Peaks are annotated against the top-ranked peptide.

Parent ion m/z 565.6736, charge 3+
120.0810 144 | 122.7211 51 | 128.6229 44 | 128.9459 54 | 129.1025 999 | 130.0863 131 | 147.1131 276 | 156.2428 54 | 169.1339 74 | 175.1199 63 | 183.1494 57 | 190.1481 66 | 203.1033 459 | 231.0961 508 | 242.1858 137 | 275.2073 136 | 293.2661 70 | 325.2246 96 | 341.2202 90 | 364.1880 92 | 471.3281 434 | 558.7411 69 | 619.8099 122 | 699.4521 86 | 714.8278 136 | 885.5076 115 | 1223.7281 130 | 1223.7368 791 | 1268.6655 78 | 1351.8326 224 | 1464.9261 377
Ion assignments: 147.1131: y(1)+ | 275.2073: y(2)+ | 471.3281: y(4)+ | 699.4521: y(6)+ | 885.5076: y(8)+ | 1223.7368: y(11)+ | 1351.8326: y(12)+ | 1464.9261: y(13)+ | 231.0961: b(2)+ | 129.1025: y(1)-H2O+ | 130.0863: y(1)-NH3+ | 341.2202: y(6)-H2O++ | 203.1033: a(2)+ | 242.1858: int(IK) | 325.2246: int(PVK)
Assignment: TEIKPLKADEVPVKK
P(correct): 99%
PTMs: none | Molecular formula: C77H135N19O23 | Calculated monoisotopic mass: 1693.9978 Da | Error: +0.7 ppm | Bonds covered: 8 of 14 | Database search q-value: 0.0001 | Source protein: Poly [ADP-ribose] polymerase (LOC113495048, A0A7E5VMM1) | Protein positions: 206-220 | Neutral mass: 1693.999 Da | Stretches of unproven order: T1-E2, P5-K7, A8-D9, E10-V11, P12-V13

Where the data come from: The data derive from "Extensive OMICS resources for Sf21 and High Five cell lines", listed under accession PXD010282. Species in the dataset: Spodoptera frugiperda and Trichoplusia ni. The sample: strain: High Five; material: cells; extract: tryptic peptides, high pH reversed-phase prefractionated; method: MaxQuant Andromeda peak list, HCD FTMS. Proteins were proteolysed with trypsin. Peaks come from MaxQuant's processed lists, in which most multiply charged fragments are given as 1+.